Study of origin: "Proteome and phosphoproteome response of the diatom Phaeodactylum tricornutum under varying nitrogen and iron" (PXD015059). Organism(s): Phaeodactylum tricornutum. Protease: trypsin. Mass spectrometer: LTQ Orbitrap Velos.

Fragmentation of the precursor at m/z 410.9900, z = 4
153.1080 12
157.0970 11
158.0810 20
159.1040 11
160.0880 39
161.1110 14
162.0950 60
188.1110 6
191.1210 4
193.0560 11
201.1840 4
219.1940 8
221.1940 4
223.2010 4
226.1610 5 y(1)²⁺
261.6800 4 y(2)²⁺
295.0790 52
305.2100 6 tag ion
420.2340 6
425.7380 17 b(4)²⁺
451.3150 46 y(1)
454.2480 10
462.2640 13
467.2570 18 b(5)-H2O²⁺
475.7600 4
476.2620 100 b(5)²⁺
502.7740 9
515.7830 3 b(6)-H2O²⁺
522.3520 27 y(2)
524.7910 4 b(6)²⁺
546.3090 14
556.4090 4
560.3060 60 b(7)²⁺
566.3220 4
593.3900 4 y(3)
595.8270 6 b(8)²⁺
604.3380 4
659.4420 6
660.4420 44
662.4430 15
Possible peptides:
1. [+304.2054]-YRPETPAAK[+304.2054] (90%)
PTMs: an iTRAQ 8-plex tag on the N-terminus and an iTRAQ 8-plex tag on K9; Formula: C60[13C]14H121N19[15N]2O20; Monoisotopic mass: 1639.9507 Da; Explained intensity: 43%; Backbone bonds with an ion: 5 of 8; Order not fixed by the main ion series: Y1-E4